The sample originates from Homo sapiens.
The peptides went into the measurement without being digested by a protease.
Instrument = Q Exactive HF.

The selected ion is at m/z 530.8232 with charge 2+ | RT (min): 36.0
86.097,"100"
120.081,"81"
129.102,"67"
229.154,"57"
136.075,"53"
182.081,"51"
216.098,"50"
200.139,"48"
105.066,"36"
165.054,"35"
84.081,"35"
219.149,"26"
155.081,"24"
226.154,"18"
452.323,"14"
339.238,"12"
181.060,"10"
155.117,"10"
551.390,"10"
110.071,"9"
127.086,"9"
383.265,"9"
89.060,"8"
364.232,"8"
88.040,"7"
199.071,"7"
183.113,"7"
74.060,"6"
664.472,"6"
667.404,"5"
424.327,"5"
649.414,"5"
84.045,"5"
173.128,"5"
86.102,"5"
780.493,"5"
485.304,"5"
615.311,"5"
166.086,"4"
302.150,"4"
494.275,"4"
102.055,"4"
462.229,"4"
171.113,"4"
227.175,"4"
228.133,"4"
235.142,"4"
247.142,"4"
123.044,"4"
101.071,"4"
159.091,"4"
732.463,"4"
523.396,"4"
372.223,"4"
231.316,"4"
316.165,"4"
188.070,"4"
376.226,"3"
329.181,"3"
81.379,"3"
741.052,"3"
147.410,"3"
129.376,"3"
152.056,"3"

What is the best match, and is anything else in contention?
SQLPKLLVY
Probability correct: 0.95

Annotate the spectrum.
84.045 immonium Q-NH3, 84.081 immonium K-NH3, 86.097 immonium L/I, 101.071 immonium Q, 136.075 immonium Y, 182.081 y1, 199.071 b2-NH3, 216.098 b2, 329.181 b3, 339.238 int. LPK, 452.323 int. LPKL, 551.390 int. PKLLV, 732.463 y6, 780.493 b7

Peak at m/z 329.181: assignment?
m/z 329.181 is b3: the first 3 residues (SQL), charge 1+.

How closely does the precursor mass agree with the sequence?
The theoretical m/z is 530.8237, which gives an error of -0.9 ppm.

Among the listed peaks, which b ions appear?
b2, b3 and b7.